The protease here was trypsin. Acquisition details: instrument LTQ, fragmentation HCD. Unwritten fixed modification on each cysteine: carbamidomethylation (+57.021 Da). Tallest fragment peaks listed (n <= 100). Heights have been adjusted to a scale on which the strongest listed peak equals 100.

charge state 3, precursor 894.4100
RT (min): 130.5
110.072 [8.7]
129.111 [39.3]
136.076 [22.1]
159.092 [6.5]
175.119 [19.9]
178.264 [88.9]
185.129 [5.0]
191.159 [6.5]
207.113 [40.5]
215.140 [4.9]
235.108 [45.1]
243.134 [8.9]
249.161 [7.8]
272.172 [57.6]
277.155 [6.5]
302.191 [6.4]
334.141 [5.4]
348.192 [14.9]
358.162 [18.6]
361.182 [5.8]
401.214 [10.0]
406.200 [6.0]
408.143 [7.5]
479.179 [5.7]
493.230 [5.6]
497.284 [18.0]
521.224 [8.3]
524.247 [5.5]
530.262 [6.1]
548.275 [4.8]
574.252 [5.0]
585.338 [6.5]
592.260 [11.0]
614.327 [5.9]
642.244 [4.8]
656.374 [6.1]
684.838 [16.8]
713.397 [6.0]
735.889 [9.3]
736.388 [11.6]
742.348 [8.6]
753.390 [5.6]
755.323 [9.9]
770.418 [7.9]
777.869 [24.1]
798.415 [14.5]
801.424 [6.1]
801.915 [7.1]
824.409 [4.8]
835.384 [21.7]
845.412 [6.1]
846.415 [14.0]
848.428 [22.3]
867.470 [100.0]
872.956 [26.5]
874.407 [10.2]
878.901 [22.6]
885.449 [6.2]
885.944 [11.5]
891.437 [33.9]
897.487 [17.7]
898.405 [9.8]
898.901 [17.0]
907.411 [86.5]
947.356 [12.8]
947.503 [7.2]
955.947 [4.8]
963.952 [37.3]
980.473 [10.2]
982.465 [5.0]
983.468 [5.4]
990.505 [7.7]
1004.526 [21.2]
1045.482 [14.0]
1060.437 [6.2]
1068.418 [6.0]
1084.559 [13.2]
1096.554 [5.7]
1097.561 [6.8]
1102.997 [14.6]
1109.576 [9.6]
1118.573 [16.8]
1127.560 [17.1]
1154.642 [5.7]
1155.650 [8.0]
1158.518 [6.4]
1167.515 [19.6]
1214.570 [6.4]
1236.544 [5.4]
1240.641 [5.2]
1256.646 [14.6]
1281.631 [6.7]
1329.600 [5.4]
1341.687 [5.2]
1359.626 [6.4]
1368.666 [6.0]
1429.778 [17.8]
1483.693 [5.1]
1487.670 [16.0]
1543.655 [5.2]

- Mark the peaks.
  y1 +R (175.12) | y2 +P (272.17) | y3 +E (401.21) | y5 +AI (585.34) | y6 +A (656.37) | y7 +N (770.42) | y8 +P (867.47) | y9 +H (1004.53) | y10 +N (1118.57) | y11 +Y (1281.63) | y12 +S (1368.67) | y12++ (684.84) | y13 +D (1483.69) | y13++ (742.35) | y14++ +A (777.87) | y15++ +N(deam) (835.38) | y16++ +S (878.90) | y17++ +G (907.41) | y18++ +L (963.95) | y19++ +Y (1045.48) | y20++ +D (1103.00) | y21++ +E (1167.52) | b2 +AY (235.11) | b3 +I (348.19) | b5 +ED (592.26) | b6 +Y (755.32) | y7-NH3 (753.39) | y17-H2O++ (898.41) | y17-NH3++ (898.90) | y21-H2O++ (1158.52) | b5-H2O (574.25) | a2 (207.11) | int AI (185.13) | int IE-CO (215.14) | int IE (243.13) | int YI-CO (249.16) | int YI (277.16) | int IED (358.16) | int YIE (406.20) | int EDY (408.14) | int YIED (521.22) | imm. H (110.07) | imm. Y (136.08)

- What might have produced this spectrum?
  AYIEDYLGSN(deam)ADSYNHPNAAIEPR (firm)

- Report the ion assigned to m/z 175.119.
  The ion observed at m/z 175.119 is y1. It represents the last residue (R), charge 1+.

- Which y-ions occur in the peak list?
  y1, y2, y3, y5, y6, y7, y8, y9, y10, y11, y12, y13, y14, y15, y16, y17, y18, y19, y20 and y21.

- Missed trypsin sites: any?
  No.